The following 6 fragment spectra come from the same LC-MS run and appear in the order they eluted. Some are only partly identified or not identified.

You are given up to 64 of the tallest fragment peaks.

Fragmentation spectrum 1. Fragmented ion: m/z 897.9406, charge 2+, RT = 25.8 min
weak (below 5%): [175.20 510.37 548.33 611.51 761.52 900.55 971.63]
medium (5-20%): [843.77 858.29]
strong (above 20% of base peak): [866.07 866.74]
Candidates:
- R[+28.0313]GGPGGPPGPLM[+15.9949]EQMGGR	0.30
- R[+28.0313]GGPGGPPGPLMEQM[+15.9949]GGR	0.05
- something unlisted	0.65
Positional isomers that this scan does not fully resolve.
Fragment matches (top candidate): 175.20 [y1]; 510.37 [b6]; 548.33 [y5]; 761.52 [b9]; 971.63 [b11]

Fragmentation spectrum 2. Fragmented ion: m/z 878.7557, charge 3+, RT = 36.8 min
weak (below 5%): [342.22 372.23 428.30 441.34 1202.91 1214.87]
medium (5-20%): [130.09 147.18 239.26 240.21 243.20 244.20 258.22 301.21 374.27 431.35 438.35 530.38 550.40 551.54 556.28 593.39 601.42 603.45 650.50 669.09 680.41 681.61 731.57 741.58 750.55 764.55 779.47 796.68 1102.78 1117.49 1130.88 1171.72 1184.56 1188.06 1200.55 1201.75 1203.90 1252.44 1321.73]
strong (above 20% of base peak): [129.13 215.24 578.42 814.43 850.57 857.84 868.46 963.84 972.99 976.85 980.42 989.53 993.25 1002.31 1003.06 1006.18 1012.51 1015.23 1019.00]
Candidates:
- QKPMNVGLSETQNGGM[+15.9949]SQ[+0.9840]EAVGNIK	0.40
- QKPM[+15.9949]NVGLSETQN[+0.9840]GGMSQEAVGNIK	0.20
- QKPM[+15.9949]N[+0.9840]VGLSETQNGGMSQEAVGNIK	0.10
- QKPM[+15.9949]NVGLSETQNGGMSQ[+0.9840]EAVGNIK	0.10
- something unlisted	0.20
Positional isomers that this scan does not fully resolve.
Fragment matches (top candidate): 129.13 [y1-H2O or b2++]; 147.18 [y1]; 239.26 [b2-H2O]; 240.21 [b2-NH3]; 243.20 [b4++ or y2-NH3]; 301.21 [y6++]; 374.27 [y3]; 431.35 [y4]; 530.38 [y5]; 593.39 [b11++]; 601.42 [y6]; 680.41 [b6-H2O]; 850.57 [b8-H2O]; 868.46 [b8]; 1102.78 [b21++]; 1130.88 [b22++]; 1188.06 [b23++]; 1321.73 [y13]

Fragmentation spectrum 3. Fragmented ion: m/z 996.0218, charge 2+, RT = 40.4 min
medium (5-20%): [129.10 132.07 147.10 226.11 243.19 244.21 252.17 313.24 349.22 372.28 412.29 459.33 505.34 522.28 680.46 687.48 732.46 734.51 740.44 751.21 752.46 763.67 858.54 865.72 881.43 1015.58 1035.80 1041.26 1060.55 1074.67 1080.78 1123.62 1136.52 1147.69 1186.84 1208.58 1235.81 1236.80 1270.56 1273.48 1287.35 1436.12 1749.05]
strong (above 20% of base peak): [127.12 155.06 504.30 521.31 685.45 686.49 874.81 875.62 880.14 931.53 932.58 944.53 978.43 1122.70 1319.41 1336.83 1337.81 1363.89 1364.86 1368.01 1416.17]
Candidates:
- NQPTNVTLSSGFVADRGVK isolated at M+1	0.90
Molecular formula: C85H140N26O29
Share of listed intensity explained: 31%
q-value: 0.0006
Organism: Homo sapiens
Order taken from the database: N1-Q2, P3-N5, S10-D15, R16-V18
Fragment matches: 129.10 [y1-H2O]; 147.10 [y1]; 226.11 [b2-NH3]; 243.19 [b2]; 459.33 [y4]; 865.72 [y17-H2O++]; 874.81 [y17++]; 931.53 [y9-NH3]; 1035.80 [y10]; 1122.70 [y11]; 1123.62 [y11 isotope]; 1235.81 [y12]; 1236.80 [y12 isotope]; 1336.83 [y13]; 1337.81 [y13 isotope]; 1436.12 [y14]

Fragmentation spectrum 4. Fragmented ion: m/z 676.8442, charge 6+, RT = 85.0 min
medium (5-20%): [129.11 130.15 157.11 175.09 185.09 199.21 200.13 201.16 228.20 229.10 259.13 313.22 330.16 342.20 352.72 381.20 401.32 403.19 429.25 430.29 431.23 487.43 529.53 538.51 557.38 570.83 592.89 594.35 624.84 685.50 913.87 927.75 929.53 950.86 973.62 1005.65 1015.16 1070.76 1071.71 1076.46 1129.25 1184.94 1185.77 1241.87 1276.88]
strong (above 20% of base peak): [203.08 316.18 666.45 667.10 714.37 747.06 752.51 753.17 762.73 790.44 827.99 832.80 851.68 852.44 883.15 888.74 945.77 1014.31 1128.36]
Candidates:
- MALIQM[+15.9949]GSVEEAVQALIDLHNHDLGENHHLRVSFSK isolated at M+1	0.90
Molecular formula: C175H280N52O55S2
Share of listed intensity explained: 50%
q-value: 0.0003
Organism: Homo sapiens
Order taken from the database: M1-A2, M6-E10, E11-Q14, L19-H20, H22-H28, H29-S33, F34-K36
Fragment matches: 129.11 [y1-H2O]; 175.09 [a2]; 185.09 [b2-H2O]; 203.08 [b2]; 316.18 [b3]; 381.20 [y3]; 401.32 [a4]; 429.25 [b4]; 487.43 [y8++]; 557.38 [b5]; 714.37 [y18+++]; 752.51 [y19+++ or b14++]; 790.44 [y20+++]; 827.99 [y21+++]; 851.68 [y22+++]; 888.74 [y15++]; 929.53 [b9-H2O]; 945.77 [y16++]; 973.62 [y8]; 1070.76 [y18++]; 1076.46 [b10]; 1128.36 [y19++]; 1184.94 [y20++]; 1276.88 [y22++]

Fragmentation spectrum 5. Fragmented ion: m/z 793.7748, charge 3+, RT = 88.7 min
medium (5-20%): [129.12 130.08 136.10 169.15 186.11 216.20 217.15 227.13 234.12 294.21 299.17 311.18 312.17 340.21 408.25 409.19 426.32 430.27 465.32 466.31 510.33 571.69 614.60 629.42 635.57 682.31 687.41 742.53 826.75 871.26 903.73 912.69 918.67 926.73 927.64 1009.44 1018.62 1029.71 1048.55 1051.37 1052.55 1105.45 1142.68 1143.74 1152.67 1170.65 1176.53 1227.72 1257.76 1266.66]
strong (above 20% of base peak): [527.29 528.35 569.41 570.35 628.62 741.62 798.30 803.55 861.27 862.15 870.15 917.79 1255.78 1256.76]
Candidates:
- LARLDPHPELLPELGSLPPVNT isolated at M+1	0.99
Molecular formula: C108H176N28O32
Share of listed intensity explained: 59%
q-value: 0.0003
Organism: Homo sapiens
Order taken from the database: L1-D5, P6-H7, P8-E9, P12-E13, P19-V20, N21-T22
Fragment matches: 216.20 [y2-H2O]; 217.15 [y2-NH3]; 234.12 [y2]; 426.32 [a4]; 430.27 [y4]; 510.33 [y5-NH3]; 527.29 [y5]; 528.35 [y5 isotope]; 569.41 [b5]; 570.35 [b5 isotope]; 628.62 [b11++]; 741.62 [b13++]; 798.30 [b14++]; 803.55 [b7]; 826.75 [b15++]; 861.27 [b16-H2O++]; 870.15 [b16++]; 917.79 [b17-H2O++]; 926.73 [b17++]; 1029.71 [b9]; 1142.68 [b10]; 1255.78 [b11]; 1256.76 [b11 isotope]

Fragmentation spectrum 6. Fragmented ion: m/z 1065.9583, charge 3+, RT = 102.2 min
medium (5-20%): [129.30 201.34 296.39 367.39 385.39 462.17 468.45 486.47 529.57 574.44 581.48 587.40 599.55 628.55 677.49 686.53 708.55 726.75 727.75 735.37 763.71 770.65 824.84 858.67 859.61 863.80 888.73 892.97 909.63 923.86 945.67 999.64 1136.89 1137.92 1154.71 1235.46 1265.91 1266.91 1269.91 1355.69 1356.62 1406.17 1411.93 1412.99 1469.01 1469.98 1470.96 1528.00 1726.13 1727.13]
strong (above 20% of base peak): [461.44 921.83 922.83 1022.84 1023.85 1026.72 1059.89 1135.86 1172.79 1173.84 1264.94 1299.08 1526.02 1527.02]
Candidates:
- VTLATLKMSVQPTVSLGGFEITPPVVLRLK isolated at M+1	0.85
- VTLATLKMSVQ[+0.9840]PTVSLGGFEITPPVVLRLK	0.10
The 1 Da shift has two readings: isotope or deamidation.
Molecular formula: C147H252N36O40S
Share of listed intensity explained: 80%
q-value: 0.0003
Organism: Homo sapiens
Order taken from the database: V1-T2, L3-A4, K7-M8, V10-Q11, T13-V14, S15-L16, P24-V25, L27-K30
Fragment matches (top candidate): 129.30 [y1-H2O]; 201.34 [b2]; 296.39 [b3-H2O]; 367.39 [b4-H2O]; 385.39 [b4]; 461.44 [y8++]; 468.45 [b5-H2O]; 486.47 [b5]; 529.57 [y4]; 581.48 [b6-H2O]; 599.55 [b6]; 628.55 [y5]; 735.37 [y13++ or b14++]; 763.71 [y14++]; 824.84 [y7]; 858.67 [b8]; 863.80 [y16++]; 892.97 [b18++]; 921.83 [y8]; 922.83 [y8 isotope]; 945.67 [b9]; 1022.84 [y9]; 1023.85 [y9 isotope]; 1026.72 [b10-H2O]; 1059.89 [precursor-H2O+++]; 1135.86 [y10]; 1136.89 [y10 isotope]; 1154.71 [b11-H2O]; 1172.79 [b11]; 1173.84 [b11 isotope]; 1264.94 [y11]; 1265.91 [y11 isotope]; 1269.91 [b12]; 1299.08 [y24++]; 1355.69 [y25++]; 1406.17 [y26++]; 1411.93 [y12]; 1412.99 [y12 isotope]; 1469.01 [y13]; 1469.98 [b14]; 1470.96 [b14 isotope]; 1526.02 [y14]; 1527.02 [y14 isotope]; 1726.13 [y16]

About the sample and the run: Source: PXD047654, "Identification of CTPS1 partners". This one is from Homo sapiens. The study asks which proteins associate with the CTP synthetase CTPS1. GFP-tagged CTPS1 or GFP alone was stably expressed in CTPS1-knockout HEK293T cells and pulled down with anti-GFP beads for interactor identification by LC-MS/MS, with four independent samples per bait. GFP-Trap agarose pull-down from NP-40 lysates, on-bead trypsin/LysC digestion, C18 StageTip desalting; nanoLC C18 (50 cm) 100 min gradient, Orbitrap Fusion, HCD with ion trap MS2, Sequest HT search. Recorded for this sample: strain: HEK293T; material: cells; extract: GFP-Trap immunoprecipitate, on-bead tryptic digest. Protein digestion was performed with trypsin. The instrument in this experiment was Orbitrap Fusion; ions were fragmented by HCD. Fragment m/z values are accurate only to about 0.5.